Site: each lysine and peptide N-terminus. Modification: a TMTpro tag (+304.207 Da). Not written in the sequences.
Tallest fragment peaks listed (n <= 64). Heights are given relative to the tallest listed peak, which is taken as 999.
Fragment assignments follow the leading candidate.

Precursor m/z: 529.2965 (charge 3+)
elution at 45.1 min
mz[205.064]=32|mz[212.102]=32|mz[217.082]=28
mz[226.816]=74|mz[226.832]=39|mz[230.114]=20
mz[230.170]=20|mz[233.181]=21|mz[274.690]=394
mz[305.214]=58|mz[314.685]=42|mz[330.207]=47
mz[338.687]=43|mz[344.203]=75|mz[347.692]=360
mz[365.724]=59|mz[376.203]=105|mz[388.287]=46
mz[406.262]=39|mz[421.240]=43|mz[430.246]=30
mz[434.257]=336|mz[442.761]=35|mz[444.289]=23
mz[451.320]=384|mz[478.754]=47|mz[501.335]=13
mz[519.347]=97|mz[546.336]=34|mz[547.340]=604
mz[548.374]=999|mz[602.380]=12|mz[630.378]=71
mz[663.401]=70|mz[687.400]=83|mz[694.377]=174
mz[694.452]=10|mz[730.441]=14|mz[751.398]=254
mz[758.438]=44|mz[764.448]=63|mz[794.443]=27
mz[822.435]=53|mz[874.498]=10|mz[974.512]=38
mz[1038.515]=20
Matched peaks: y1 = 451.320 | y2 = 548.374 | y2 2+ = 274.690 | y3 = 663.401 | y4 = 764.448 | b1 = 434.257 | b2 = 547.340 | b3 = 694.377 | b4 = 751.398 | b5 = 822.435 | b7 = 1038.515 | y6-H2O = 874.498 | b3-CH4SO = 630.378 | b4-CH4SO = 687.400 | b5-CH4SO = 758.438 | b7-CH4SO = 974.512 | a1 = 406.262 | a2 = 519.347 | a5 = 794.443 | internal-M[+15.9949]G = 205.064 | internal-GAT-H2O = 212.102 | internal-TD = 217.082 | internal-GAT = 230.114 | intact tag = 305.214
Best candidate: EIM[+15.9949]GATDPK (secure, 99%)
Formula: C56[13C]14H118N12[15N]4O22S
Calculated monoisotopic mass: 1584.8678 Da
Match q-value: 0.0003
Source protein: Nucleoside diphosphate kinase (ndk, Q6MGU4)
Species: Bdellovibrio bacteriovorus

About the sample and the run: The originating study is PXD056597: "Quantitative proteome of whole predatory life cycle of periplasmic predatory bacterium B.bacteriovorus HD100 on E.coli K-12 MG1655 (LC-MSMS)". The sample was sourced from Bdellovibrio bacteriovorus HD100. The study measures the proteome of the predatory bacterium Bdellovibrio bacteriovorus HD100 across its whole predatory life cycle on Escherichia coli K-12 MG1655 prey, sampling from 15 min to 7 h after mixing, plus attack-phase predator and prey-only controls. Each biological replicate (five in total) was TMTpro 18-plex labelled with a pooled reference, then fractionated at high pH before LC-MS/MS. The digesting enzyme was trypsin. Instrument: Orbitrap Fusion Lumos.